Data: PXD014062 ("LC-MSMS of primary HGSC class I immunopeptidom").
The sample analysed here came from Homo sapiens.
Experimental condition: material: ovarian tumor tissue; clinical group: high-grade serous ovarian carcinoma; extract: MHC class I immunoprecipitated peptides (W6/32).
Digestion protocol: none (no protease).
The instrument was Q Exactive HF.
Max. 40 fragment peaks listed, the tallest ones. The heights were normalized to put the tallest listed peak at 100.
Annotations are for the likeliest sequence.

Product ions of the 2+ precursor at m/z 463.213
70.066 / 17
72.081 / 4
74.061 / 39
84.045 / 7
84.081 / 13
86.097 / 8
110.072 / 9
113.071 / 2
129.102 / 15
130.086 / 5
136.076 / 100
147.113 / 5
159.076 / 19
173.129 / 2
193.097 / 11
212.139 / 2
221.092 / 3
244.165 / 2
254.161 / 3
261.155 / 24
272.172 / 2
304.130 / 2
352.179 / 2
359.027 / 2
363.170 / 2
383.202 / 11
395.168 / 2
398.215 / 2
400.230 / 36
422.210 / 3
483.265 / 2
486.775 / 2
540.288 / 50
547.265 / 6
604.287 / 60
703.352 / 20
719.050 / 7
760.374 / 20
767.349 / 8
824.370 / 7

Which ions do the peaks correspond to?
m/z 400.230: y3
m/z 547.265: y4
m/z 604.287: y5
m/z 767.349: y6
m/z 824.370: y7
m/z 159.076: b2
m/z 383.202: y3-NH3
m/z 483.265: y4-CH4SO
m/z 540.288: y5-CH4SO
m/z 703.352: y6-CH4SO
m/z 760.374: y7-CH4SO
m/z 304.130: b3-H2O
m/z 74.061: a1
m/z 193.097: int(GY-CO)
m/z 221.092: int(GY)
m/z 254.161: int(PR)
m/z 70.066: immonium P
m/z 84.045: immonium Q-NH3
m/z 136.076: immonium Y

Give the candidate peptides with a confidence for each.
- TGYGM(ox)PRQ, 99%

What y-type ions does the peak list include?
y3, y4, y5, y6 and y7.

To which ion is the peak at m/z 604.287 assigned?
m/z 604.287 is identified as y5, representing the last 5 residues (GMPRQ), charge 1+.